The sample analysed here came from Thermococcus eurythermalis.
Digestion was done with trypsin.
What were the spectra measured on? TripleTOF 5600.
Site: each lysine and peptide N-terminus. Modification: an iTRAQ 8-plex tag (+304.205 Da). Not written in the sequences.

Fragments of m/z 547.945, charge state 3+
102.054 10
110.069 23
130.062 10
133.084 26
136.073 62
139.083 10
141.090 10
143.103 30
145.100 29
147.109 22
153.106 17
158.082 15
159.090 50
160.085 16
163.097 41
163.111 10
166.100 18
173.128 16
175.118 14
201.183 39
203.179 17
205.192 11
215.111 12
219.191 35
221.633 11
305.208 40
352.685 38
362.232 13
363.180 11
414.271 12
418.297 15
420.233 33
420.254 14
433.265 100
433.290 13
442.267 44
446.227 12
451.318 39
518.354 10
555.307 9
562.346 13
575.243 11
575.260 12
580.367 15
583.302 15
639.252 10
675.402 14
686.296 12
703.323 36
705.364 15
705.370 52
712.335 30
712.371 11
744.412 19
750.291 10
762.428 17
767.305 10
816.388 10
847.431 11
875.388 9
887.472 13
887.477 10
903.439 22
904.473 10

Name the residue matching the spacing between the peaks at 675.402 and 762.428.
The gap comes to 87.026. The residue that fits is serine (S), residue mass 87.032.

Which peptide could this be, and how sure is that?
1. QIESIQEM[Oxidation]MGR | 0.95
2. QIESIQEMM[Oxidation]GR | 0.05

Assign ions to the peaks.
Imm-E at 102.054, y1 at 175.118, y2-NH3 at 215.111, y3 at 363.180, b1 at 433.265, a2 at 518.354, y5-CH4SO at 575.260, y5 at 639.252, b3 at 675.402, b4-H2O at 744.412, y6-NH3 at 750.291, b4 at 762.428, y6 at 767.305, y8-CH4SO at 903.439

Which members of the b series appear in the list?
b1, b3 and b4.